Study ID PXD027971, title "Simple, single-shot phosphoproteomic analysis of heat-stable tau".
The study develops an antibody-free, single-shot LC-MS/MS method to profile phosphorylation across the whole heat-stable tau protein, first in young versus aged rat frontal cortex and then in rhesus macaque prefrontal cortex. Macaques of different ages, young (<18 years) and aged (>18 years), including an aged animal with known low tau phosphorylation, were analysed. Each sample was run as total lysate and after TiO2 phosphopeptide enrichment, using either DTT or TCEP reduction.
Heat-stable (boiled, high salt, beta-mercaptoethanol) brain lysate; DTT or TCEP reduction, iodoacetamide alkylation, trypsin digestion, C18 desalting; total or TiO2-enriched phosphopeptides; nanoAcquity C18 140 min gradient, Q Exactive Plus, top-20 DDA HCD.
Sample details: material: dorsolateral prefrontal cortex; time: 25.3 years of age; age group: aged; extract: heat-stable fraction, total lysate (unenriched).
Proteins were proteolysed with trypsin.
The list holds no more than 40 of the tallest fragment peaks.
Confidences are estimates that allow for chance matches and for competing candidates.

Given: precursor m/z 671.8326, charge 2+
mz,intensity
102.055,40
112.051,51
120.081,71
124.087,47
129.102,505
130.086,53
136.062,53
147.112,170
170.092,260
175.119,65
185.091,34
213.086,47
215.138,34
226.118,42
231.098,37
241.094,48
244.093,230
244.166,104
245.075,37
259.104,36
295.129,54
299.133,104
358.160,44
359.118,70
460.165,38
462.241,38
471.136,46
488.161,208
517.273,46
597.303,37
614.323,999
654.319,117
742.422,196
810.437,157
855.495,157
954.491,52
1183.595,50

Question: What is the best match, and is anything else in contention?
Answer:
* DQDELKPGPTSR (99%)

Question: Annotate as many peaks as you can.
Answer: 614.32 [y6], 244.09 [b2], 488.16 [b4], 742.42 [y7], 855.50 [y8], 359.12 [b3], 175.12 [y1], 517.27 [y5], 471.14 [b4-NH3], 358.16 [int DEL], 102.06 [immonium E], 460.17 [a4], 597.30 [y6-NH3], 245.08 [int DE]

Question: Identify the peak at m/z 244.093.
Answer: The peak at m/z 244.093 is assigned to b2, which represents the first 2 residues (DQ), charge 1+.